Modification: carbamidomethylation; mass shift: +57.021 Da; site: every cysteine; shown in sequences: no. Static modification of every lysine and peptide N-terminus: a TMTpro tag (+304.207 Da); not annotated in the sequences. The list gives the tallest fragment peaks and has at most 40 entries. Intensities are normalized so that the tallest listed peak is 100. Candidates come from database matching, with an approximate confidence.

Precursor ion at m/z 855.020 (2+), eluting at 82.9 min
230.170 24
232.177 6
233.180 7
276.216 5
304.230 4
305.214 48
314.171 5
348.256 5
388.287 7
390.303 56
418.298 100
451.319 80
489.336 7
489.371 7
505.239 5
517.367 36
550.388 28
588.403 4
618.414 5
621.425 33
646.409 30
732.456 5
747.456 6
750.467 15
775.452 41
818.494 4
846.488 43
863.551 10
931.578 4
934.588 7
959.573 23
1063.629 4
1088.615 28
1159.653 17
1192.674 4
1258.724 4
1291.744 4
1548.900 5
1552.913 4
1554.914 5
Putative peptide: IVEEALEAVK
Posterior probability: 0.99
Modified residues: only the fixed ones
Theoretical neutral mass: 1708.0268 Da
Explained intensity: 88%
Observed mass: 1708.025 Da
Order not fixed by the main ion series: none
Fragment matches: 305.214: cleaved tag; 314.171: int EAL; 390.303: a1; 418.298: b1; 451.319: y1; 489.371: a2; 517.367: b2; 550.388: y2; 618.414: a3; 621.425: y3; 646.409: b3; 732.456: y4-H2O; 747.456: a4; 750.467: y4; 775.452: b4; 818.494: a5; 846.488: b5; 863.551: y5; 931.578: a6; 934.588: y6; 959.573: b6; 1063.629: y7; 1088.615: b7; 1159.653: b8; 1192.674: y8; 1258.724: b9; 1291.744: y9

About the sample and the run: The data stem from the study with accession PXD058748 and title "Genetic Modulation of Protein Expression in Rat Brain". The sample derives from Rattus norvegicus. Recorded for this sample: material: whole brain. Digested with trypsin. Setup: Orbitrap Fusion, HCD.